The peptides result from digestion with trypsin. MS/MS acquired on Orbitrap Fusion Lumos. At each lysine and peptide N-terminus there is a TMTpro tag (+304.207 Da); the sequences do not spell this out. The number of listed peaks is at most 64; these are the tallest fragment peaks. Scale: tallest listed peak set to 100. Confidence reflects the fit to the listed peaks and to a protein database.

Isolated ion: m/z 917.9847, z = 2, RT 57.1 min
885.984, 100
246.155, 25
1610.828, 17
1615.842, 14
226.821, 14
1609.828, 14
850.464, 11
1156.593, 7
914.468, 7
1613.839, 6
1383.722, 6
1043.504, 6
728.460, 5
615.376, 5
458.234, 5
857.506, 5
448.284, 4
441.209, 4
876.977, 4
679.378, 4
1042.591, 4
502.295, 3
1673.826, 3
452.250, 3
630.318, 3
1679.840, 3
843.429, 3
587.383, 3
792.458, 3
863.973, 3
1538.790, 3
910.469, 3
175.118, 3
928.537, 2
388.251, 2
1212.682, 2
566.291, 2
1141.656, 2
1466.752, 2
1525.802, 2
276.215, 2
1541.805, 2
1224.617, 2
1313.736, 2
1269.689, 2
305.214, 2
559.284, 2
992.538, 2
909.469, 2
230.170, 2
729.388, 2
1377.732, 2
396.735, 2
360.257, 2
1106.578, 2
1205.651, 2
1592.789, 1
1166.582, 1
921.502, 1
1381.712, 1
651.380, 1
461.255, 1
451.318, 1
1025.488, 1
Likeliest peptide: M(+15.99)NIIEANVATPDAR
How sure: 99%
Chemical formula: C71[13C]7H132N20[15N]2O26S | Calculated monoisotopic mass: 1833.9579 Da | Explained intensity: 63% | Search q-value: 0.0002 | Precursor neutral mass: 1833.955 Da | Residues the ladder does not order: P11-D12
Assigned peaks: y1 175.118; y2 246.155; cleaved tag 305.214; y4-NH3 441.209; b1 452.250; y4 458.234; b2-CH4SO 502.295; y5 559.284; b2 566.291; b3-CH4SO 615.376; y6 630.318; a3 651.380; b3 679.378; b4-CH4SO 728.460; y7 729.388; b4 792.458; y8 843.429; b5-CH4SO 857.506; prec-CH4SO++ 885.984; prec-NH3++ 909.469; y9 914.468; b5 921.502; b6-CH4SO 928.537; b6 992.538; y10 1043.504; b7 1106.578; b8-CH4SO 1141.656; y11 1156.593; b8 1205.651; b9-CH4SO 1212.682; b10-CH4SO 1313.736; b10 1377.732; y13 1383.722